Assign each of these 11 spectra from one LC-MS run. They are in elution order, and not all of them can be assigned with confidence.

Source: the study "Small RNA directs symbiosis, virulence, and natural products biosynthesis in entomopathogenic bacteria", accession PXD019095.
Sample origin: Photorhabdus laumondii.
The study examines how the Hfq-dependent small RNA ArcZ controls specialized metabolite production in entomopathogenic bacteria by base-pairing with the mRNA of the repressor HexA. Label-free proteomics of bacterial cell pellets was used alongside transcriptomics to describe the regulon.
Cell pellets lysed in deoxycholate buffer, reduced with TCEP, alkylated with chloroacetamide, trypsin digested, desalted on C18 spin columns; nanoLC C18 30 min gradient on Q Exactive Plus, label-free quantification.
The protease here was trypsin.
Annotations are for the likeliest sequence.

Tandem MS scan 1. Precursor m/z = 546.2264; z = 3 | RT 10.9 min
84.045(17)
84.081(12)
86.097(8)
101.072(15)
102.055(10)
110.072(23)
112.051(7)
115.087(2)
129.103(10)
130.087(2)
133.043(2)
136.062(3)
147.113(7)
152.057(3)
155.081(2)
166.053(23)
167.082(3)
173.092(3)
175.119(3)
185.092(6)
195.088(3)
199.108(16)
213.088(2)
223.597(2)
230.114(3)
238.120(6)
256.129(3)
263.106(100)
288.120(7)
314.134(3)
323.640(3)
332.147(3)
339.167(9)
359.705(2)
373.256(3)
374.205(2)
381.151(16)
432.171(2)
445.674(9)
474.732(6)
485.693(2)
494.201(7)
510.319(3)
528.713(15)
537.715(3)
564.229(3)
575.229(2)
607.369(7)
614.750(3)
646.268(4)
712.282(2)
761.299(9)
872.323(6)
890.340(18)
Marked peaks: nothing assigned
Candidates, best first: not identified

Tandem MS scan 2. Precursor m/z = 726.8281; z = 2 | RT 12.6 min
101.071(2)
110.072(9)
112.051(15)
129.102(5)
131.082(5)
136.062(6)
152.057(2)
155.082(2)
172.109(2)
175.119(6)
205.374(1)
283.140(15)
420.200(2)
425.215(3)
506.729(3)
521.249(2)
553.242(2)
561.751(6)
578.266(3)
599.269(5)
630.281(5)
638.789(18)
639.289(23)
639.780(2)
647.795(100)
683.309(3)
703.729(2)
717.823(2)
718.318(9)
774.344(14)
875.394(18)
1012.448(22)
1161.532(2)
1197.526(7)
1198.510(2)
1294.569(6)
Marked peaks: nothing assigned
Candidates, best first: unidentified

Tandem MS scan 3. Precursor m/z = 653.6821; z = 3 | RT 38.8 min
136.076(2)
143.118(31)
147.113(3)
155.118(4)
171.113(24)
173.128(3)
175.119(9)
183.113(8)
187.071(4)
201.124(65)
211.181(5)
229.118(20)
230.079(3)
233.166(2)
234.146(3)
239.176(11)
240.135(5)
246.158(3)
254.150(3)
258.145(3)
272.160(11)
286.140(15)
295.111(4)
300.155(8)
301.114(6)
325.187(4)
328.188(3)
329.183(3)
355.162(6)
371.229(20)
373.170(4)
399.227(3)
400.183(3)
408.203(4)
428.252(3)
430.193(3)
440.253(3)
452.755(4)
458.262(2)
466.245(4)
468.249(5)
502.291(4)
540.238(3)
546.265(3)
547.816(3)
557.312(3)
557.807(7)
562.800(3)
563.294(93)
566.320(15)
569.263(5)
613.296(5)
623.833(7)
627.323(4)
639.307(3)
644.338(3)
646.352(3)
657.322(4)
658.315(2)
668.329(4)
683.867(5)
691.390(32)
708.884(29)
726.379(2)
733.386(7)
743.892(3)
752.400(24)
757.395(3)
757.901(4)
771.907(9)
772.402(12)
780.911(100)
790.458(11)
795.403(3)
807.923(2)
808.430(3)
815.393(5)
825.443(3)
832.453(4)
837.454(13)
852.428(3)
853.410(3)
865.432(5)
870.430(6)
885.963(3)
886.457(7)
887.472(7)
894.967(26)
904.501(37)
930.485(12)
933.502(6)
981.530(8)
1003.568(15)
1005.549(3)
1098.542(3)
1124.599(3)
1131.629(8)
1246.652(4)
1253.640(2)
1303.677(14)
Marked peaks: 175.119 (y1), 246.158 (y2), 466.245 (y4), 563.294 (y5), 691.390 (y6), 790.458 (y7), 904.501 (y8), 452.755 (y8^2), 1003.568 (y9), 502.291 (y9^2), 1131.629 (y10), 566.320 (y10^2), 1246.652 (y11), 623.833 (y11^2), 1303.677 (y12), 708.884 (y13^2), 752.400 (y14^2), 780.911 (y15^2), 837.454 (y16^2), 171.113 (b2), 546.265 (y5-17), 887.472 (y8-17), 557.807 (y10-17^2), 743.892 (y14-17^2), 771.907 (y15-18^2), 772.402 (y15-17^2), 885.963 (y17-17^2), 143.118 (a2), 173.128 (SL-28 internal), 183.113 (SL-18 internal), 201.124 (SL internal), 240.135 (LGS-18 internal), 258.145 (LGS internal), 286.140 (LGD internal), 301.114 (GDQ internal), 371.229 (LGSL internal), 373.170 (SLGD internal), 400.183 (GDQV internal), 136.076 (Y immonium), 886.457 (y17-17^2 isotope)
Candidates, best first:
1. VANLGSLGDQVNVKPGYAR with an M+1 precursor [fairly confident]

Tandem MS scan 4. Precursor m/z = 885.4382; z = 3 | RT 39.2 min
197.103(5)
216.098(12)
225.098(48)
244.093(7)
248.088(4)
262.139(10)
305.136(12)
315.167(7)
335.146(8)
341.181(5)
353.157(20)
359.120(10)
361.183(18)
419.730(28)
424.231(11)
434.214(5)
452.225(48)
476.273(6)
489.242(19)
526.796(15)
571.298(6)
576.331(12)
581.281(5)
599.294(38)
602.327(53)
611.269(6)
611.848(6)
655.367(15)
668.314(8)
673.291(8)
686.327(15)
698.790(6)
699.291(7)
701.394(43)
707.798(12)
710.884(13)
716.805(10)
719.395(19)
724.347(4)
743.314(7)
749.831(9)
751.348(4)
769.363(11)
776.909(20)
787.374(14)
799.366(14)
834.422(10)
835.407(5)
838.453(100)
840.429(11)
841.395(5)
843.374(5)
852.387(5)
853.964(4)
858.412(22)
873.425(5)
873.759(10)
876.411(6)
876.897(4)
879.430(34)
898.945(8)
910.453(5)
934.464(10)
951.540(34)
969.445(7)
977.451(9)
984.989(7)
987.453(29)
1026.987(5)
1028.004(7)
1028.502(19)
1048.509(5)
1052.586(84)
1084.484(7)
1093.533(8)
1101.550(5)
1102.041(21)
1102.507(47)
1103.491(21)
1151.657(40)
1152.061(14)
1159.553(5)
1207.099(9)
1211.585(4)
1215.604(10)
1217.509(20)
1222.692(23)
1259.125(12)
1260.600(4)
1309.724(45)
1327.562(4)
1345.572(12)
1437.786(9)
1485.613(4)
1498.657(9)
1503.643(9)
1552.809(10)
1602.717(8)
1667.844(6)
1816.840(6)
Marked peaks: nothing assigned
Candidates, best first: no confident match
Some peaks fit a peptide that may have been co-isolated: HSQVFSTAEDNQSAVTIHVLQGER, charge 3, m/z 885.11; its peaks: 225.098 (b2), 353.157 (b3), 361.183 (y3), 452.225 (b4), 489.242 (y4), 599.294 (b5), 602.327 (y5), 686.327 (b6), 701.394 (y6), 787.374 (b7), 838.453 (y7), 858.412 (b8), 951.540 (y8), 987.453 (b9), 1052.586 (y9), 1151.657 (y10), 1222.692 (y11), 1309.724 (y12), 1437.786 (y13)

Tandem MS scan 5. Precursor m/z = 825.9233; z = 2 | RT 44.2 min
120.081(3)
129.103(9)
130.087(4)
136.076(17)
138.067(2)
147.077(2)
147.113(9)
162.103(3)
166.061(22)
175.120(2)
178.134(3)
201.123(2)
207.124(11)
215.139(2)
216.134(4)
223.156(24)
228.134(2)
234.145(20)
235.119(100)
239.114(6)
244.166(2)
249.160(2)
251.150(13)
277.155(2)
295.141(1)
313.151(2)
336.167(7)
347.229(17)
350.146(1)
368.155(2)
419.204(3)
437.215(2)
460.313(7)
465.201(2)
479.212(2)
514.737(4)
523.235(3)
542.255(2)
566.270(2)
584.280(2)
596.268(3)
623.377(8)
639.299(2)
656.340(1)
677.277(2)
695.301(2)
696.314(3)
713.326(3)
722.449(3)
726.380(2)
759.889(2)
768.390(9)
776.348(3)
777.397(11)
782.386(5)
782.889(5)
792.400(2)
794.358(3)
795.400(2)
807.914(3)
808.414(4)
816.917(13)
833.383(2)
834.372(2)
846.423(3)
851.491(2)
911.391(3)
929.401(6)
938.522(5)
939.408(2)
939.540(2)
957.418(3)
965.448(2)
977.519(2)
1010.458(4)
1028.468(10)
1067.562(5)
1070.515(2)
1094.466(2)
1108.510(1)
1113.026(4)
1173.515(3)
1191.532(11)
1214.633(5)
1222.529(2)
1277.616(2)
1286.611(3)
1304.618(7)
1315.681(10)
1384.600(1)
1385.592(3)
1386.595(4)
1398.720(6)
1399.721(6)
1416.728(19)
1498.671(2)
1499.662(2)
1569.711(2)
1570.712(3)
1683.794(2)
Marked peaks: nothing assigned
Candidates, best first: unidentified

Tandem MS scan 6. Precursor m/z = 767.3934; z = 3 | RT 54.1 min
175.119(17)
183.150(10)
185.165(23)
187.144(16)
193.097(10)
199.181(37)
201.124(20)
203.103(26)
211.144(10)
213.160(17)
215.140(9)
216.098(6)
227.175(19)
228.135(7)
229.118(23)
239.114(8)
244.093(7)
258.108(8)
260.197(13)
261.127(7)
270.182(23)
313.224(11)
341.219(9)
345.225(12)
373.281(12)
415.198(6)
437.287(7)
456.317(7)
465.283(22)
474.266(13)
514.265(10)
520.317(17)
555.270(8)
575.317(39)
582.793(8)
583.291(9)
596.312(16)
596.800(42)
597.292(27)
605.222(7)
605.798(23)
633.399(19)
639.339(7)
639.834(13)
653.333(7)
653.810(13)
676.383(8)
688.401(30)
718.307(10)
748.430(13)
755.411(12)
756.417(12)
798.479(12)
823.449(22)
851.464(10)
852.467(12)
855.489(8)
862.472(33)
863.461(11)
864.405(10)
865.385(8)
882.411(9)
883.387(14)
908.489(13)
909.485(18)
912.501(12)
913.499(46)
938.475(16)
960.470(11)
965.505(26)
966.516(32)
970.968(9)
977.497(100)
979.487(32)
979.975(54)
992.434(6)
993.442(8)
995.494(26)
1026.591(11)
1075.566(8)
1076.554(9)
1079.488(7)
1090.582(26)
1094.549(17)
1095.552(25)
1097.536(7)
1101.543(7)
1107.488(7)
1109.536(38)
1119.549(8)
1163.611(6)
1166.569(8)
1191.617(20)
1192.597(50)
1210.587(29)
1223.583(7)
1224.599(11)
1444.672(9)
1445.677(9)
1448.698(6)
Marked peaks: nothing assigned
Candidates, best first: not identified

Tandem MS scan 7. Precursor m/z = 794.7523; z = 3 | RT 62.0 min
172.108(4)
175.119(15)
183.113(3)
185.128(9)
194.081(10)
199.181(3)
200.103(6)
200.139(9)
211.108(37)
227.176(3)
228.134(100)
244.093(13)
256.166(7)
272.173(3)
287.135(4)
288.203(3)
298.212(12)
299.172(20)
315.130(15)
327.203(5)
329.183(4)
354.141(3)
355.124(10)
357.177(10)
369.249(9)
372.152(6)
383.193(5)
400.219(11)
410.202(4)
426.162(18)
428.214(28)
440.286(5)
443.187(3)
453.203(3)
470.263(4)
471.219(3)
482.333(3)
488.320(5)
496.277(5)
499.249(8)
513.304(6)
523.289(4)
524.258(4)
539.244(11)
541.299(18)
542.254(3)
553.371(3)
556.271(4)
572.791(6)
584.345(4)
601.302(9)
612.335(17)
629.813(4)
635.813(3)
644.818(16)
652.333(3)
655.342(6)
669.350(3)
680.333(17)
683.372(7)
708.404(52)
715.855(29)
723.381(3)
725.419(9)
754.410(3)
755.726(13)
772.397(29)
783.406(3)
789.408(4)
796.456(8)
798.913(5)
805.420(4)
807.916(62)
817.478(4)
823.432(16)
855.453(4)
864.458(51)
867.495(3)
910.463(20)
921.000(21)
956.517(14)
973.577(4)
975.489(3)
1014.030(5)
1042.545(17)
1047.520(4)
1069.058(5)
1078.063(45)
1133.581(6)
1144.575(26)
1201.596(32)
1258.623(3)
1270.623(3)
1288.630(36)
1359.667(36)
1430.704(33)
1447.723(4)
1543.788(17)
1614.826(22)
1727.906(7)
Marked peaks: nothing assigned
Candidates, best first: unknown

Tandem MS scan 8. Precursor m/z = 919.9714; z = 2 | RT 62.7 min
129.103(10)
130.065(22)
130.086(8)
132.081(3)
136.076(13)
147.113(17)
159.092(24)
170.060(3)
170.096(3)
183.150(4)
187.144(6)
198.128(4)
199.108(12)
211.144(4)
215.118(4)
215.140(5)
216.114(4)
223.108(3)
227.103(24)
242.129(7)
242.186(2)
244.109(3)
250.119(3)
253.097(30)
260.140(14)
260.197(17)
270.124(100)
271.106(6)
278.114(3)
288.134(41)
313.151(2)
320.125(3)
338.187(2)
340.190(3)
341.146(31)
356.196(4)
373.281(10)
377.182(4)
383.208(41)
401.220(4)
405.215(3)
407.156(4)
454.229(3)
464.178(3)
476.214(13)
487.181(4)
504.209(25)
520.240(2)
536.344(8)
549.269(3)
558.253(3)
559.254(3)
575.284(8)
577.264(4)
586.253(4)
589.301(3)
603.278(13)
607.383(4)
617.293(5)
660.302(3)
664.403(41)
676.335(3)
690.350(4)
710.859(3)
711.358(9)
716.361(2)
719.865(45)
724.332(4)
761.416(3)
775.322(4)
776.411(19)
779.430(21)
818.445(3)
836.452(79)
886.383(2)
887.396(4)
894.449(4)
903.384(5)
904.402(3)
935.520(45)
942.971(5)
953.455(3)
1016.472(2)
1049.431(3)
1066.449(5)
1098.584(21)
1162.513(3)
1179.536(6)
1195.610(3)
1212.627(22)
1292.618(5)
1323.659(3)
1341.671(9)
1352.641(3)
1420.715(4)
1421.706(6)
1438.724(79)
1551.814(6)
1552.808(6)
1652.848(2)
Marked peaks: nothing assigned
Candidates, best first: unknown

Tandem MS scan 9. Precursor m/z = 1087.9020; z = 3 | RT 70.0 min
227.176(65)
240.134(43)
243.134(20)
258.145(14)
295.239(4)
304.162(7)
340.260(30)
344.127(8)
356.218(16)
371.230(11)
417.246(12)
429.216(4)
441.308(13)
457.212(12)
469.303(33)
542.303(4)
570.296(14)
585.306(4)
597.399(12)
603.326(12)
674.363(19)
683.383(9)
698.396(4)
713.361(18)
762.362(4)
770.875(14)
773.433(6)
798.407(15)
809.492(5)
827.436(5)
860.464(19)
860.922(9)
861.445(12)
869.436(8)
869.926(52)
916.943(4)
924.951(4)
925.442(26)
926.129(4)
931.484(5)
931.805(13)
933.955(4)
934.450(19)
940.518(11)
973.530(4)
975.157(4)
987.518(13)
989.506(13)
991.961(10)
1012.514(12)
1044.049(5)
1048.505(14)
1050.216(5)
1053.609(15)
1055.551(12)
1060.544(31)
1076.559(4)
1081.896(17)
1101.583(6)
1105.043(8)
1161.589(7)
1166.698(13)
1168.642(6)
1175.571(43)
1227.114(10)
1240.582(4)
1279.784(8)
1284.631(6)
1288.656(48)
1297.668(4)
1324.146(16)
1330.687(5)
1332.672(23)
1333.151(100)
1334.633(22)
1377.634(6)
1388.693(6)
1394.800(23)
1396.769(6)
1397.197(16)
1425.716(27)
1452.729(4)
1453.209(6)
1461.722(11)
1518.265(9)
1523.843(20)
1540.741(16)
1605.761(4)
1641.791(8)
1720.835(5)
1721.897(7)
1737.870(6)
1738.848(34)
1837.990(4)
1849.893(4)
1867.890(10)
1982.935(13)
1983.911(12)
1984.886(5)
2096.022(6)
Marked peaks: nothing assigned
Candidates, best first: unidentified
Some peaks fit a peptide that may have been co-isolated: LLLEKPDMLLLDEPTNHLDAESVAWLER, charge 3, m/z 1087.57; its peaks: 227.176 (b2), 304.162 (y2), 340.260 (b3), 417.246 (y3), 469.303 (b4), 597.399 (b5), 603.326 (y4), 674.363 (y5), 773.433 (y6), 860.464 (y7), 940.518 (b8), 989.506 (y8), 1053.609 (b9), 1060.544 (y9), 1166.698 (b10), 1175.571 (y10), 1279.784 (b11), 1288.656 (y11), 1394.800 (b12), 1425.716 (y12), 1523.843 (b13), 1737.870 (y15)

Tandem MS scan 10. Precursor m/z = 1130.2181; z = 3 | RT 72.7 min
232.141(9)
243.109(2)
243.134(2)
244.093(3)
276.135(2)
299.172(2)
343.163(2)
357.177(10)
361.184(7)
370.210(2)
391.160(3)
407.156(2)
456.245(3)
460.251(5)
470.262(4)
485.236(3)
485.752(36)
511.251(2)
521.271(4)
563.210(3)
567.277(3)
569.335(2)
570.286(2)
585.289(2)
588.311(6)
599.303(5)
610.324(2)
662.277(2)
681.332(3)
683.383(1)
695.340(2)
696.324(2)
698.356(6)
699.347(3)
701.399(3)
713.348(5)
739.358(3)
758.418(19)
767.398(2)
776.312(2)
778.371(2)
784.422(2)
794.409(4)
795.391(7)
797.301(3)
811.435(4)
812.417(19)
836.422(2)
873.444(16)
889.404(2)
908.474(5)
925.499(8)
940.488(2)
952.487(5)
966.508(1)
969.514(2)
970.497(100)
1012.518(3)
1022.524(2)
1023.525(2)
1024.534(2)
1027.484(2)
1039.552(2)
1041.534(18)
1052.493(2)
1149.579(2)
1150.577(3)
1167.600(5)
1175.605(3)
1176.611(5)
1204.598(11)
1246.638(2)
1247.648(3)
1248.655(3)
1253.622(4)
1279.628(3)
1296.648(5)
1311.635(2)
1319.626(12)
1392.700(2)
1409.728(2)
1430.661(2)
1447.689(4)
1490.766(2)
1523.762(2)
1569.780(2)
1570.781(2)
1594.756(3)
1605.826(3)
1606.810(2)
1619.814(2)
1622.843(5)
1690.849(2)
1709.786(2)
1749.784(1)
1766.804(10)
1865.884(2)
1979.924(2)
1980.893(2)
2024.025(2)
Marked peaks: nothing assigned
Candidates, best first: none found

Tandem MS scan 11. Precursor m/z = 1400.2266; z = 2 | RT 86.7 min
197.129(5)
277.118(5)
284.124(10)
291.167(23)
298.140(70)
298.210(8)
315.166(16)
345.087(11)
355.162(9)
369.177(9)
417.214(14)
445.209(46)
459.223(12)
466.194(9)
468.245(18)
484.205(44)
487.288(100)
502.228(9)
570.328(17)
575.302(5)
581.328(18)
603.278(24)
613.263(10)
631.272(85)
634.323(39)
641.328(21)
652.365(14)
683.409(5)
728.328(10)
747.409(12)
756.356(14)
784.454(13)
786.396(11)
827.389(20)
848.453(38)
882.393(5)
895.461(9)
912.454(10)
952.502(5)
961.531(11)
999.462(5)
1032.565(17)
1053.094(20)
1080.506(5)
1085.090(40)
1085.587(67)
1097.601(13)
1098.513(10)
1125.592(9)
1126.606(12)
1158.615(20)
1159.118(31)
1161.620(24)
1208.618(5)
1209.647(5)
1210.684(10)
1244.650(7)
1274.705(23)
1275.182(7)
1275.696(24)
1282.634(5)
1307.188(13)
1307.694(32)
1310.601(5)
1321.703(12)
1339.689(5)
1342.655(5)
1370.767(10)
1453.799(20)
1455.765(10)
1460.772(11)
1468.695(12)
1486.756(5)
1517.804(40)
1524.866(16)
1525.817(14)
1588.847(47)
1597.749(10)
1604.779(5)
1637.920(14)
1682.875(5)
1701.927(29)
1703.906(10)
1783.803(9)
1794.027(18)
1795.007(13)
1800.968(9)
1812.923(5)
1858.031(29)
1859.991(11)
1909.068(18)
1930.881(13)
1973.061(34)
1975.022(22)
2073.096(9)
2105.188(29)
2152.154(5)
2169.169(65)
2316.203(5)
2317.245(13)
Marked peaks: nothing assigned
Candidates, best first: unidentified